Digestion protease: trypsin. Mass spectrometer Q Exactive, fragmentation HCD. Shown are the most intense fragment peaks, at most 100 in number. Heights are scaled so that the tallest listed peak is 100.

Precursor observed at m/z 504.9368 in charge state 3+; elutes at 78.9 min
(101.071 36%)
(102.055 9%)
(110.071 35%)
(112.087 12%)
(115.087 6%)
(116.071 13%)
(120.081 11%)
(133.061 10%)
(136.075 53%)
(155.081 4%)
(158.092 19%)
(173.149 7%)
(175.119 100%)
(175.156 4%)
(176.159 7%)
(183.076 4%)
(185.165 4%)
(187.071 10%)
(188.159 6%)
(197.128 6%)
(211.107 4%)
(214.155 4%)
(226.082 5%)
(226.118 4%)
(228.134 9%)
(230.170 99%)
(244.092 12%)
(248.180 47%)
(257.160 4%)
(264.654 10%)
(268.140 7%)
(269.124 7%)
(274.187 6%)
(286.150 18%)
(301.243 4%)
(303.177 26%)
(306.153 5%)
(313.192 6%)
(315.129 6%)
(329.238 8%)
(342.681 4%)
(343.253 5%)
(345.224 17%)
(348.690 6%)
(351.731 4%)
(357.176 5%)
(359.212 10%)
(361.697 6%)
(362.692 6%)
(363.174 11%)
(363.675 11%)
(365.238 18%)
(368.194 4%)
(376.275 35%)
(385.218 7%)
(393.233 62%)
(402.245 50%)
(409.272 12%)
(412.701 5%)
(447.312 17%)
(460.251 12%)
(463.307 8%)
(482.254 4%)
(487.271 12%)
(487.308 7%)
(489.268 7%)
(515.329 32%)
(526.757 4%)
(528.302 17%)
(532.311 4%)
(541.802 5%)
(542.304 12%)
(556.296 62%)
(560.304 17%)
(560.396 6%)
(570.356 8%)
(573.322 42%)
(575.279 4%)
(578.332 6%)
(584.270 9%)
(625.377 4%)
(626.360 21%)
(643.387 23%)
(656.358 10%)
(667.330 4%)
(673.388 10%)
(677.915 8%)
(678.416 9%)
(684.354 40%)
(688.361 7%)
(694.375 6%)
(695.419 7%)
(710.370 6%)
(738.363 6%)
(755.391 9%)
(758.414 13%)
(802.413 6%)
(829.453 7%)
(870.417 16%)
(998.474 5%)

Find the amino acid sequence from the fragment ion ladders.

Precursor m/z 504.9368 at 3+ works out to 1511.789 Da neutral mass.

y ions in order from the C-terminus, measured from water plus a proton (19.018):
y1 175.119: +156.101 = R
y2 303.177: +128.058 = Q
y3 402.245: +99.068 = V
y4 515.329: +113.084 = L/I
y5 643.387: +128.058 = Q
y6 758.414: +115.027 = D
y7 829.453: +71.039 = A
From the end of the y ladder to the whole peptide (MH+): 683.34 = an open gap

b series, N-terminal residue first, counted from a proton (1.007):
b1 393.233: +392.226 = Y with the terminal +229.16
b2 556.296: +163.063 = Y
b3 684.354: +128.058 = Q
b4 755.391: +71.037 = A
b5 870.417: +115.026 = D
b6 998.474: +128.057 = Q

matched_peptide = (tmt)-YYQADQLVQR; calculated_mass = 1511.794 Da. The ladders do not distinguish L from I.

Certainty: secure
Peak identities:
y1: 175.12
y2: 303.18
y3: 402.25
y4: 515.33
y5: 643.39
y6: 758.41
y7: 829.45
b1: 393.23
b2: 556.30
b3: 684.35
b4: 755.39
b5: 870.42
b6: 998.47
y1-NH3: 158.09
y2-NH3: 286.15
y3-NH3: 385.22
y5-NH3: 626.36
b3-NH3: 667.33
b4-NH3: 738.36
a1: 365.24
a2: 528.30
a3: 656.36
AD internal: 187.07
VQ internal: 228.13
DQ internal: 244.09
QAD internal: 315.13
DQL internal: 357.18
immonium Q: 101.07
immonium R-NH3: 112.09
immonium Y: 136.08
whole tag: 230.17